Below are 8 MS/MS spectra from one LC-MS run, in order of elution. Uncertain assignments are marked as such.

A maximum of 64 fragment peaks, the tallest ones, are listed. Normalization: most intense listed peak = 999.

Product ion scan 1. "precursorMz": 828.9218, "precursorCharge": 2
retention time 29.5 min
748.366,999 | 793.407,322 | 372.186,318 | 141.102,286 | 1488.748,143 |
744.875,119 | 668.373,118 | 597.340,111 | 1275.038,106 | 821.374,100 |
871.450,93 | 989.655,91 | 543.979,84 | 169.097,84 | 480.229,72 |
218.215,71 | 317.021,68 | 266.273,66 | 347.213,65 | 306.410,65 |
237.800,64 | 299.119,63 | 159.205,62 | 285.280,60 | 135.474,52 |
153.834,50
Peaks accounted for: 141.102 a2; 169.097 b2; 372.186 y4; 597.340 y6; 668.373 y7; 744.875 y16²⁺; 793.407 y17²⁺; 1488.748 y16
What it could be: {"APPQGGPTPADAPKPGAQ": "90%"}
Modifications: none | Share of listed intensity explained: 40% | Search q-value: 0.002 | Observed mass: 1655.829 Da

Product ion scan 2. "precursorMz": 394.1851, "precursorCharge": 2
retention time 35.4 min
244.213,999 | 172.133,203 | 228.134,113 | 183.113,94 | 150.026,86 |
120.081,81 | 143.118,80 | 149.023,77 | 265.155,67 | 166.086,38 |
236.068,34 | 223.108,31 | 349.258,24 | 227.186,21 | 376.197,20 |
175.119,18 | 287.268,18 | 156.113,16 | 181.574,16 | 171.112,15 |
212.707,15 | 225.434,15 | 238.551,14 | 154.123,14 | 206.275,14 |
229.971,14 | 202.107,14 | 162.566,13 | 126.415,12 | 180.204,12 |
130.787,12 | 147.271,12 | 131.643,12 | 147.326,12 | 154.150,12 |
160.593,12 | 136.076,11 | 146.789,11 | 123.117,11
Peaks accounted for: none made
What it could be: none found
Observed mass: 786.356 Da

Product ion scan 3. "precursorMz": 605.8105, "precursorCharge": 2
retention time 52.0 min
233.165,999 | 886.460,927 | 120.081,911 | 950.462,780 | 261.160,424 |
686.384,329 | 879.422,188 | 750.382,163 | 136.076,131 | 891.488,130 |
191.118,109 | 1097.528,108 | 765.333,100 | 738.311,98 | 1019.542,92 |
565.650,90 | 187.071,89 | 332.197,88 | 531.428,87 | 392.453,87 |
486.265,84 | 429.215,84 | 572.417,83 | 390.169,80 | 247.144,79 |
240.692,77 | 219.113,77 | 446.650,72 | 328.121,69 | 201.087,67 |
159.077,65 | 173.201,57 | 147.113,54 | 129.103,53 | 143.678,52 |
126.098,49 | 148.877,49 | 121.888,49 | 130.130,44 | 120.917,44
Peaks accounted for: 120.081 imm. F; 191.118 internal-FA-CO; 201.087 internal-AE; 219.113 internal-FA; 233.165 a2; 261.160 b2; 332.197 b3; 486.265 y4-CH4SO; 686.384 y6-CH4SO; 750.382 y6; 879.422 y7; 886.460 y8-CH4SO; 950.462 y8; 1097.528 y9
What it could be: {"IFAESLM[Oxidation]VER": "75%"}
Observed mass: 1209.606 Da

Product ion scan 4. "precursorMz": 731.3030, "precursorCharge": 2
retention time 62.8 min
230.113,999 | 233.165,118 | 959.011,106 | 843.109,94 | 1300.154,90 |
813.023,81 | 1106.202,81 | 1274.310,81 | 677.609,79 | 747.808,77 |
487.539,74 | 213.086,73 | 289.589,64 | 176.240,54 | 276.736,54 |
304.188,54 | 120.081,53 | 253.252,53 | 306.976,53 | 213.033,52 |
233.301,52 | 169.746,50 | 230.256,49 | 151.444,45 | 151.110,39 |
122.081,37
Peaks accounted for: none made
What it could be: no reliable match
Observed mass: 1460.591 Da

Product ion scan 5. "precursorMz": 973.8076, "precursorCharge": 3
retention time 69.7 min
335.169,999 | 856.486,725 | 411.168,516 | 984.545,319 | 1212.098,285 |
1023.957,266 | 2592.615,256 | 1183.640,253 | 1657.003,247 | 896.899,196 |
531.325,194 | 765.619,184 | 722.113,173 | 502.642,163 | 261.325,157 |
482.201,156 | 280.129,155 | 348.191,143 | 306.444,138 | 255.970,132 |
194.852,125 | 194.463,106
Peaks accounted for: 280.129 b3-NH3; 411.168 b4-NH3; 482.201 b5-NH3; 531.325 y5; 856.486 y8; 984.545 y10; 1023.957 b21-NH3²⁺; 1183.640 y12
What it could be: {"QPAMAPMVVSGHESAQDAQGAPLDLVSGR": "60%"}
Observed mass: 2918.401 Da

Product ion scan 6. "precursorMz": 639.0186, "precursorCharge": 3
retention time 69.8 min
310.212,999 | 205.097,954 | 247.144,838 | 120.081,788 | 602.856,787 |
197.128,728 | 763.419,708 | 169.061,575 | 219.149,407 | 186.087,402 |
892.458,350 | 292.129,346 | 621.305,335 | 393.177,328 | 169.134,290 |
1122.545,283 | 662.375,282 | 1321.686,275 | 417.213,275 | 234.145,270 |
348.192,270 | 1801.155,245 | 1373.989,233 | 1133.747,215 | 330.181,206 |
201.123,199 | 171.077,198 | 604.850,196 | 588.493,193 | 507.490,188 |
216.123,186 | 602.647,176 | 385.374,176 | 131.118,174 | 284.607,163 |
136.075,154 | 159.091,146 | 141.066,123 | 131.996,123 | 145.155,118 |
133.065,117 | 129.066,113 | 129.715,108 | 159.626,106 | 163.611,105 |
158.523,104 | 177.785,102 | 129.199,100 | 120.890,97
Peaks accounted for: 169.061 b2-NH3; 186.087 b2; 234.145 y2; 662.375 y6; 763.419 y7; 892.458 y8; 1321.686 y13
What it could be: {"GQPVLVGTASIETSELVSK": "90%"}
Modifications: none | Share of listed intensity explained: 19% | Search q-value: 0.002 | Observed mass: 1914.034 Da

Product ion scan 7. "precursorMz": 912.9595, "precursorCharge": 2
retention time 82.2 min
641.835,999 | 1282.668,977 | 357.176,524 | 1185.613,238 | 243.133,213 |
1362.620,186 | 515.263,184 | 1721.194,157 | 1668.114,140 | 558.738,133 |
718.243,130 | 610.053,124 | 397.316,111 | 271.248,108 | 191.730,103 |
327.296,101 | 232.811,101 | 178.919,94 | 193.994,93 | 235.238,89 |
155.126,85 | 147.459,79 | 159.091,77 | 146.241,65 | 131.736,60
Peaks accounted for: 159.091 imm. W; 243.133 b2; 357.176 b3; 641.835 y11²⁺; 1185.613 y10; 1282.668 y11
What it could be: {"LENWPPENIDELSIR": "90%"}
Modifications: none | Share of listed intensity explained: 59% | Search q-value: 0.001 | Observed mass: 1823.904 Da

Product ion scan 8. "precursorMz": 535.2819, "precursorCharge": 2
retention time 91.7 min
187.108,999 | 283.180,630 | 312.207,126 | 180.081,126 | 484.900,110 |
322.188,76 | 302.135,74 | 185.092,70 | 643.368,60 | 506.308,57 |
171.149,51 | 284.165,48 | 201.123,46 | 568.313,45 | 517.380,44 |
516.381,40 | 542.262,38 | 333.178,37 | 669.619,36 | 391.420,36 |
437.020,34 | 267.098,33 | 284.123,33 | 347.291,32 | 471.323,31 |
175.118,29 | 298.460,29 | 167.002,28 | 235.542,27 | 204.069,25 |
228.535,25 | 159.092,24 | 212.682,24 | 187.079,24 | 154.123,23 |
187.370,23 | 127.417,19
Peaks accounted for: none made
What it could be: unidentified
Observed mass: 1068.549 Da

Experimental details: The sample under study is from Candidatus Thiodictyon syntrophicum str. Cad16. Sample conditions: strain: Cad16T; genome: GCA_002813775.1; material: cells from in situ dialysis bag culture; medium: autotrophic Pfennig's medium II; setting: Lake Cadagno chemocline, in situ. Proteolysis was carried out with trypsin. These are HCD spectra acquired on Q Exactive.